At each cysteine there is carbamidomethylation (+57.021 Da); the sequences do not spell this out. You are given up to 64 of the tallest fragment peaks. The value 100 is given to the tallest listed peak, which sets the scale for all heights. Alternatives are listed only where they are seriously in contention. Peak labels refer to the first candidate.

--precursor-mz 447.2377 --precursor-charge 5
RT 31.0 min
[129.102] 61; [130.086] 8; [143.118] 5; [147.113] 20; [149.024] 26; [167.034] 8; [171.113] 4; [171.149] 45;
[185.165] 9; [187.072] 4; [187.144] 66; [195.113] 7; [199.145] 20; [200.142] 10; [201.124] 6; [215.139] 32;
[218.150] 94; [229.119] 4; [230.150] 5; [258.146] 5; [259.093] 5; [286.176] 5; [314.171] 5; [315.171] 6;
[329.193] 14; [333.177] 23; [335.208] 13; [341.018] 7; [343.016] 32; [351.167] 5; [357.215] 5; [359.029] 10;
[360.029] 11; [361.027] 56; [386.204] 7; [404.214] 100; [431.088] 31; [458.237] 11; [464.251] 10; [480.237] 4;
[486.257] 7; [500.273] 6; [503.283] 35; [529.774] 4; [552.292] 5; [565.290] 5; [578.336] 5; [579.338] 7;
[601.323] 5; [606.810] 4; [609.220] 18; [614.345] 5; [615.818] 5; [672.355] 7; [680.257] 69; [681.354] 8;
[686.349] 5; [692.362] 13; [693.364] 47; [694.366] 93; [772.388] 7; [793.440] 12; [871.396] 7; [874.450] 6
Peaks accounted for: 129.102 y1-H2O; 130.086 y1-NH3; 147.113 y1; 201.124 y2-NH3; 218.150 y2; 315.171 y3-H2O; 333.177 y3; 357.215 b3; 386.204 y4-H2O; 404.214 y4; 480.237 b8^2; 486.257 b4; 500.273 internal KEEL; 503.283 y5; 529.774 b9^2; 552.292 y10^2; 565.290 b10^2; 606.810 b11-H2O^2; 614.345 b5; 615.818 b11^2; 672.355 b18^3; 693.364 y13-NH3^2; 874.450 y8
Putative peptide: KVEEKSEEVATKEELVADAK (prob. 99%)
Mods: none | Calculated mass: 2231.1533 Da | Explained intensity: 40% | From protein: Neurofilament medium polypeptide (NEFM, P07197) | Taxon: Homo sapiens | Neutral mass: 2231.152 Da | Order not shown by the fragments: K1-E3, S6-E8, E13-L15

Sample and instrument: The sample was sourced from Homo sapiens. Peptides were produced with trypsin as the protease. Fragmented using HCD.